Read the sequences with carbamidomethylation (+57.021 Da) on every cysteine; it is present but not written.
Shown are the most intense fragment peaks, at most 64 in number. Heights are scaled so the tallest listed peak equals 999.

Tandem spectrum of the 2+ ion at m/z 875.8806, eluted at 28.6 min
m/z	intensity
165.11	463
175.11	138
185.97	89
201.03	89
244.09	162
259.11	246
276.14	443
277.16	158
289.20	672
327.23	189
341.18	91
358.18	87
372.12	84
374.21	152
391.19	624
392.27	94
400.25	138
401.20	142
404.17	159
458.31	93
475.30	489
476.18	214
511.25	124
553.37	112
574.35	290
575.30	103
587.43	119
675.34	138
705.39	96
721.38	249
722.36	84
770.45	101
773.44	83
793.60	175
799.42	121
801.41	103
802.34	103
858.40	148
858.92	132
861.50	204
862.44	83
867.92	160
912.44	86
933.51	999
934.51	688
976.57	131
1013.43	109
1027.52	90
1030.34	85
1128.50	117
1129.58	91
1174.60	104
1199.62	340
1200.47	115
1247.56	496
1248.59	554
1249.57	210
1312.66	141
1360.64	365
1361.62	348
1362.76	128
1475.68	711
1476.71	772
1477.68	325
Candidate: (-17.03)-QSNFNEINTISGENSN
Reliability: weak
Measured neutral mass: 1749.747 Da
What each peak is: 574.35 b5 | 675.34 a6 | 799.42 b7-17 | 1013.43 b9-18 | 575.30 b5+i | 912.44 b8-18

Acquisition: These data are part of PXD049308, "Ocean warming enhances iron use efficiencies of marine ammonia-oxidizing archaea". Species of origin: Nitrosopumilus maritimus SCM1. Experimental condition: strain: SCM1; material: whole cells; medium: trace metal clean medium with 1 mM ammonia. Digest: trypsin. Run on Orbitrap Fusion. Fragment masses are of low resolution, good to about 0.5 m/z.